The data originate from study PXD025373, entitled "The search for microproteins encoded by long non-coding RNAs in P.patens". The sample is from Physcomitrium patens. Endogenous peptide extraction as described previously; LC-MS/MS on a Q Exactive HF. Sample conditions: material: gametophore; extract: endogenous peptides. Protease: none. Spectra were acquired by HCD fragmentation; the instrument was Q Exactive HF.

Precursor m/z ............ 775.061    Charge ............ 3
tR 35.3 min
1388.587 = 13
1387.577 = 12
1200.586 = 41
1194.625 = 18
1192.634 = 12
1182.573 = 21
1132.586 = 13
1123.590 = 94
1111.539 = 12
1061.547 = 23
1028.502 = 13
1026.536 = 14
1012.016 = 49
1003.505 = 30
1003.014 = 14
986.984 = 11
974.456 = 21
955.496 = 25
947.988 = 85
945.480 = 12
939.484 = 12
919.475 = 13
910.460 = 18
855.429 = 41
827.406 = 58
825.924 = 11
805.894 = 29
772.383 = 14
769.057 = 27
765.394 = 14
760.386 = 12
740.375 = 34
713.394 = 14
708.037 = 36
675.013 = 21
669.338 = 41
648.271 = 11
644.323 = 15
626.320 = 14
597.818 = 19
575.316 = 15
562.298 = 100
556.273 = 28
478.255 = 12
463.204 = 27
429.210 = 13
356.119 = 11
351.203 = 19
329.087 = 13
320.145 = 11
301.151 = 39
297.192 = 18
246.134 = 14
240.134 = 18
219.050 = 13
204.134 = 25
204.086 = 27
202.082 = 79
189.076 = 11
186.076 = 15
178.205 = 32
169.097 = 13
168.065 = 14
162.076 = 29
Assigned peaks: 204.134 = y2 +GK | 351.203 = y3 +F | 669.338 = y7 | 740.375 = y8 +A | 827.406 = y9 +S | 955.496 = y10 +K | 478.255 = y10++ | 1026.536 = y11 +A | 1123.590 = y12 +P | 562.298 = y12++ | 1194.625 = y13 +A | 597.818 = y13++ | 805.894 = y17++ | 855.429 = y18++ +V | 919.475 = y19++ +K | 947.988 = y20++ +G | 1012.016 = y21++ +Q | 675.013 = y21+++ | 1061.547 = y22++ +V | 708.037 = y22+++ | 202.082 = b2 +SN | 301.151 = b3 +V | 429.210 = b4 +Q | 713.394 = b7 +GKV | 1028.502 = b10 +DEA | 1200.586 = b12 +TA | 986.984 = b21++ | 1003.014 = y21-H2O++ | 1003.505 = y21-NH3++ | 1111.539 = b11-H2O | 556.273 = b11-H2O++ | 1182.573 = b12-H2O | 769.057 = p-H2O+++ | 169.097 = internal AP | 240.134 = internal APA | 297.192 = internal PAK
Proposed sequence: SNVQGKVDEATAPAKSAGGGFFGK
Posterior probability: 99%
Alternative assignments: nothing close
Mods: none
Elemental formula: C101H159N29O34
Theoretical neutral mass: 2322.1604 Da
Backbone bonds with an ion: 16 of 23
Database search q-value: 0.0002
Protein's organism: Physcomitrium patens
Neutral mass: 2322.161 Da